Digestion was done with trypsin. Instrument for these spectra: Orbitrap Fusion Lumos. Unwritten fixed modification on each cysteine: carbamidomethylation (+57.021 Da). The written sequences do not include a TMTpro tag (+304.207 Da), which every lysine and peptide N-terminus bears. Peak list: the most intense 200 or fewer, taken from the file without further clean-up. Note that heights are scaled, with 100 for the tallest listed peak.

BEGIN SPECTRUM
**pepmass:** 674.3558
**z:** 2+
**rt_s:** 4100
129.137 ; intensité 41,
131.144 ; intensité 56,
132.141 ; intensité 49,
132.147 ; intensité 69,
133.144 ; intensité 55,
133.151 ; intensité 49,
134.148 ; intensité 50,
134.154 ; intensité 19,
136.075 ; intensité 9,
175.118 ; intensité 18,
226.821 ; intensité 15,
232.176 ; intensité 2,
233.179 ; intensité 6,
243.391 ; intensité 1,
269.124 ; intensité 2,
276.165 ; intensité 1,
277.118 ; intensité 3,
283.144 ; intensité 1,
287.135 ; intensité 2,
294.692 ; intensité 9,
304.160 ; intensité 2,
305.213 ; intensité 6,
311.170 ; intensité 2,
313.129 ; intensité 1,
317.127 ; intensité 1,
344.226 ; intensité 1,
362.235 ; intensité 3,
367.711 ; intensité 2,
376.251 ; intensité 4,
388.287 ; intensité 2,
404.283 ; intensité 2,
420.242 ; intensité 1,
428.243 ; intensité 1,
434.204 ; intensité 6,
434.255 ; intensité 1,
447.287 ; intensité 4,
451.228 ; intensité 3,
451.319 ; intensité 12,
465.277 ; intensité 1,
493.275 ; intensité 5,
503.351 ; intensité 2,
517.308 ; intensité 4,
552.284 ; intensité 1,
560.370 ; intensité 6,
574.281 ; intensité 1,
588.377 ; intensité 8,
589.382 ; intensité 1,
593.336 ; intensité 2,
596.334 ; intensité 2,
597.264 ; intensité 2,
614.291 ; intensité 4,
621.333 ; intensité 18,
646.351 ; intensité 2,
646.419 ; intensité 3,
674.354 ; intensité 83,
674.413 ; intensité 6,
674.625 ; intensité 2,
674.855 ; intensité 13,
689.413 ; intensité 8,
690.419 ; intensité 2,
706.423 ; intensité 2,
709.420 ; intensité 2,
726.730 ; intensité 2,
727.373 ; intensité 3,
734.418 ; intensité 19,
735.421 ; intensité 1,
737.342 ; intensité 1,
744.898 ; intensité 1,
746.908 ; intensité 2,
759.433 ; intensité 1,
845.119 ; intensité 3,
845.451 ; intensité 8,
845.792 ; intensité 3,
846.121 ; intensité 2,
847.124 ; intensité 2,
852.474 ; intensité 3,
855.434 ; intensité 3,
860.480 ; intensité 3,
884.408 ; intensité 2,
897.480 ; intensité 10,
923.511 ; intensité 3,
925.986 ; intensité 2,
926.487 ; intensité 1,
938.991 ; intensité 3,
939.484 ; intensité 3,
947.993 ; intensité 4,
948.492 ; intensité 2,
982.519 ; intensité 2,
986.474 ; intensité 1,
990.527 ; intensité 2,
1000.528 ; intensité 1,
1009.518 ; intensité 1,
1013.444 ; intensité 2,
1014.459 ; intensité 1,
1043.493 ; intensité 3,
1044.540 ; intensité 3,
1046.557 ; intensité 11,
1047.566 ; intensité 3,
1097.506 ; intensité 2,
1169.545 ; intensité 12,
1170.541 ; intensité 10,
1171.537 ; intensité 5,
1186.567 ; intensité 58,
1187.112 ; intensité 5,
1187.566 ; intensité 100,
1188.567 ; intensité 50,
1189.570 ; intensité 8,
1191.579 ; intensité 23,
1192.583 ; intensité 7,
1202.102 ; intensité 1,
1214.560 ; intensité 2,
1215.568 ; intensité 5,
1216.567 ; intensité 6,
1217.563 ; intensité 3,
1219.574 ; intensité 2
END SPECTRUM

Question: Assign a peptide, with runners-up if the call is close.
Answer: GMQLYFER
Assignment confidence: 99%

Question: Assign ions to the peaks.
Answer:
| m/z | ion |
|---|---|
| 674.354 | prec^2 |
| 132.147 | reporter |
| 131.144 | reporter |
| 133.144 | reporter |
| 134.148 | reporter |
| 132.141 | reporter |
| 133.151 | reporter |
| 129.137 | reporter |
| 134.154 | reporter |
| 734.418 | b4 |
| 621.333 | b3 |
| 175.118 | y1 |
| 674.855 | prec^2 13C |
| 897.480 | b5 |
| 136.075 | Imm-Y |
| 305.213 | intact tag |
| 434.204 | y3-NH3 |
| 493.275 | b2 |
| 614.291 | y4 |
| 1044.540 | b6 |
| 727.373 | y5 |
| 362.235 | b1 |
| 451.228 | y3 |
| 855.434 | y6 |
| 287.135 | y2-NH3 |
| 706.423 | a4 |
| 304.160 | y2 |
| 593.336 | a3 |
| 597.264 | y4-NH3 |
| 986.474 | y7 |
| 552.284 | internal-QLYF |
| 735.421 | b4 13C |
| 465.277 | a2 |
Probable co-eluting peptide: AAIEYAIANDRDSVTLVHK, 4+, precursor 674.38. Ions: b2 447.287, y1 451.319, b3 560.370, y2 588.377, b4 689.413, b5 852.474, b6 923.511